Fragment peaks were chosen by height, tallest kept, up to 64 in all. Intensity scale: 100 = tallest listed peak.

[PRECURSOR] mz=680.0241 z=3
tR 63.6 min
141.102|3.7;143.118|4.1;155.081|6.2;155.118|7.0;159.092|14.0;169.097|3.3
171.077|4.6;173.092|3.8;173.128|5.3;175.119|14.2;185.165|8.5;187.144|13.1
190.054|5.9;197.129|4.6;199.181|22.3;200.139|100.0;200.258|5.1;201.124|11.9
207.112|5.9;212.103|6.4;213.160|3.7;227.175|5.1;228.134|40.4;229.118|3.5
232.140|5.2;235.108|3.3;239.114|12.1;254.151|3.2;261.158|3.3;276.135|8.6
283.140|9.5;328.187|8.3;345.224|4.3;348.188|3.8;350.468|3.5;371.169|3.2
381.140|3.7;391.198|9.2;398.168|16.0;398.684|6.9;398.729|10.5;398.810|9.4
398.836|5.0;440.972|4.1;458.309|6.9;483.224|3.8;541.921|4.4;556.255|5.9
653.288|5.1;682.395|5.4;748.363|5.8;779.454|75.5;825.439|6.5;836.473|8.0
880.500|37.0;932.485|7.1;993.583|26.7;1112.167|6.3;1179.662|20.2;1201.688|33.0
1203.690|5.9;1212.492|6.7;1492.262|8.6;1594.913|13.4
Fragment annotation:
internal AP-CO 141.102
internal PG 155.081
W immonium 159.092
internal AP 169.097
y1 175.119
internal LI-CO 199.181
a2 200.139
internal YA-CO 207.112
internal LI 227.175
b2 228.134
y2 232.140
internal YA 235.108
internal PGQ 283.140
y3 345.224
b3 391.198
internal PGQD 398.168
y4 458.309
y6 682.395
y7 779.454
y8 880.500
y9 993.583
y10 1179.662
Best hit: (cam)-GLYAPGQDWLTPSHLIGR (70%)
Observed mass: 2037.050 Da

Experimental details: The sample derives from Schistosoma mansoni. Recorded for this sample: material: esophageal fragment; time: adult, 45 days after mouse infection. enzyme=trypsin.